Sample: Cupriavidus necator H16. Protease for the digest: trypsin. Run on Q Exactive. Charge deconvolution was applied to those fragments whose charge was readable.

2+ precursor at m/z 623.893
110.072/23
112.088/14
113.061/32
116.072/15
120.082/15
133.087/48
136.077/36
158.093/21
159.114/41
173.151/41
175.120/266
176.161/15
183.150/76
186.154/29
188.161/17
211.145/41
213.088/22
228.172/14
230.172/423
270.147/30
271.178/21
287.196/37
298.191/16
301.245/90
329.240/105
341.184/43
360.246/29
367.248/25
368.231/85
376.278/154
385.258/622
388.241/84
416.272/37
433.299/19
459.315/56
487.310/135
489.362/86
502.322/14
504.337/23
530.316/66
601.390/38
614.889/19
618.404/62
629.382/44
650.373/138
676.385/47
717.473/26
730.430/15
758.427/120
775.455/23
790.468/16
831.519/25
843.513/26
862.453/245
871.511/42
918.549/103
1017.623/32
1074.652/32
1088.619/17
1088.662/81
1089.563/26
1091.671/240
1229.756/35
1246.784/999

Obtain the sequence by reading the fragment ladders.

Precursor m/z 623.893, charge 2+, neutral mass 1245.771 Da.

y ladder as read from the C-terminus, with water plus a proton (19.018) as the base:
y1 376.278: +357.260 = K(+229.16)
y2 489.362: +113.084 = L/I
y3 618.404: +129.042 = E
y4 717.473: +99.069 = V
y5 831.519: +114.046 = N
y6 918.549: +87.030 = S
Going from the last y ion to the whole peptide (MH+): 328.23 = V with the terminal +229.16

b series, reading in from the N-terminus, initial value a proton (1.007):
b1 329.240: +328.233 = V with the terminal +229.16
b2 416.272: +87.032 = S
b3 530.316: +114.044 = N
b4 629.382: +99.066 = V
b5 758.427: +129.045 = E
b6 871.511: +113.084 = L/I
What is left from the last b ion to MH+ less water: 357.26 = K(+229.16)

The peptide matched here is [TMT6plex]-VSNVEIK[TMT6plex]; its mass is calculated as 1245.770 Da. The steps do not tell L from I, so the letters chosen there are not shown by the ladders.

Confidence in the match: firm, 99%
Labelled peaks: 1246.784: precursor | 230.172: whole tag | 376.278: y1 | 758.427: b5 | 329.240: b1 | 918.549: y6 | 301.245: a1 | 489.362: y2 | 530.316: b3 | 618.404: y3 | 629.382: b4 | 871.511: b6 | 601.390: a4 | 416.272: b2 | 843.513: a6 | 717.473: y4 | 831.519: y5 | 614.889: precursor-H2O^2+ | 730.430: a5 | 502.322: a3